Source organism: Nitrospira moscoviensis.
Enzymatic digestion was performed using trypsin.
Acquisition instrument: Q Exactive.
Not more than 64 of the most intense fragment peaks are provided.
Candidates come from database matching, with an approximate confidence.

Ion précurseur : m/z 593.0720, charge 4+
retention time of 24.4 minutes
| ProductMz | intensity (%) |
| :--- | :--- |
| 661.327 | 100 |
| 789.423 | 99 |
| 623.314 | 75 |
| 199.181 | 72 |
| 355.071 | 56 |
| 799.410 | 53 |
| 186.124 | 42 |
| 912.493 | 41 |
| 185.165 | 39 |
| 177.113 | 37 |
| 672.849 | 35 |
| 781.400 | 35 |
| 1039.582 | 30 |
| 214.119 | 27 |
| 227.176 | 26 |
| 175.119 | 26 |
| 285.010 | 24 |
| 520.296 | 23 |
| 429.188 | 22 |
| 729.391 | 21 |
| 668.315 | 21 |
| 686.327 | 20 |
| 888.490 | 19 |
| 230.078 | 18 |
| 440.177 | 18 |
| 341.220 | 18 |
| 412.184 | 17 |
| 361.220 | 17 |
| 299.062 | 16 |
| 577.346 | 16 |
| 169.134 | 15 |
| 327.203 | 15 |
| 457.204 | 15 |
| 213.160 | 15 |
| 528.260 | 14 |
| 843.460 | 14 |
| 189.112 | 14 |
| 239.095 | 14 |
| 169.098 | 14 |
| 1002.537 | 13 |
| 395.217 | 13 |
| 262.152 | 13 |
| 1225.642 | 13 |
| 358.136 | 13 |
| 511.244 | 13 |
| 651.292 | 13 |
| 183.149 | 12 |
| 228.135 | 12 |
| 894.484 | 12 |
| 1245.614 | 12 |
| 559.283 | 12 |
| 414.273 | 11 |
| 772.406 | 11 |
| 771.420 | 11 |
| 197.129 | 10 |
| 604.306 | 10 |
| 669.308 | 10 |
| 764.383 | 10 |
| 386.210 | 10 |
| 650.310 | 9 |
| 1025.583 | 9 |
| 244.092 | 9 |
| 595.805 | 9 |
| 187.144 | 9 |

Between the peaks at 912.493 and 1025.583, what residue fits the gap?
The difference is 113.090, which corresponds to leucine or isoleucine (L/I), residue mass 113.084.

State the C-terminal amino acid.
The residue is arginine (R).

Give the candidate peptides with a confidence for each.
QYHVGTLILVGADNVKGNEVSR (99%)

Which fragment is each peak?
| m/z | ion |
|---|---|
| 661.33 | y6 |
| 789.42 | y7 |
| 623.31 | y12(2+) |
| 199.18 | int. LI-CO |
| 799.41 | b7 |
| 186.12 | int. KG |
| 912.49 | b8 |
| 185.17 | int. LV-CO |
| 672.85 | y13(2+) |
| 781.40 | b7-H2O |
| 1039.58 | y20(2+) |
| 214.12 | int. NV |
| 227.18 | int. LI |
| 175.12 | y1 |
| 429.19 | b3 |
| 729.39 | y14(2+) |
| 668.32 | b6-H2O |
| 686.33 | b6 |
| 888.49 | y8 |
| 230.08 | int. DN |
| 341.22 | int. LVGA |
| 361.22 | y3 |
| 213.16 | int. LV |
| 528.26 | b4 |
| 1002.54 | y9 |
| 395.22 | y7(2+) |
| 262.15 | y2 |
| 358.14 | int. GADN |
| 228.14 | int. VGA |
| 894.48 | b8-H2O |
| 1245.61 | y12 |
| 559.28 | y10(2+) |
| 771.42 | y7-H2O |
| 604.31 | y5 |
| 386.21 | y7-H2O(2+) |
| 1025.58 | b9 |
| 244.09 | int. NE |

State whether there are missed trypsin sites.
1 altogether: after K16.

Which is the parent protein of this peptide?
Plastocyanin-like domain-containing protein (NITMOv2_3660, A0A0K2GHG0), residues 880 to 901.